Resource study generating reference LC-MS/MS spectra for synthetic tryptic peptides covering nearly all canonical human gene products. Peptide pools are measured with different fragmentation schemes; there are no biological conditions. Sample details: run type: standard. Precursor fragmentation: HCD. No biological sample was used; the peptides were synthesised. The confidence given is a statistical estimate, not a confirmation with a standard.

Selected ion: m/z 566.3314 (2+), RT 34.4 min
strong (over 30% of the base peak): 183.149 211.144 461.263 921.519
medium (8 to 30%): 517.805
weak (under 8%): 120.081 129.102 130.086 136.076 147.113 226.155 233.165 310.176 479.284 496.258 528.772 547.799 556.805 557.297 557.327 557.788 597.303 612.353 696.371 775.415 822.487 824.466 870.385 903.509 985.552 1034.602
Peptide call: PLPKVTWYK
Est. probability: 99%
Chemical formula: C57H86N12O12
Calculated mass: 1130.6488 Da
Precursor mass error: -0.5 ppm
Share of listed intensity explained: 96%
Bond coverage: 8 of 8
Order taken from the database: none
Peak assignments: 129.102 is y1-H2O, 130.086 is y1-NH3, 136.076 is Imm-Y, 147.113 is y1, 183.149 is a2, 211.144 is b2, 226.155 is PK internal, 310.176 is y2, 461.263 is y7++, 496.258 is y3, 517.805 is y8++, 557.327 is prec-H2O++, 597.303 is y4, 612.353 is PKVTW internal, 696.371 is y5, 775.415 is PKVTWY internal, 822.487 is b7, 824.466 is y6, 903.509 is y7-H2O, 921.519 is y7, 985.552 is b8, 1034.602 is y8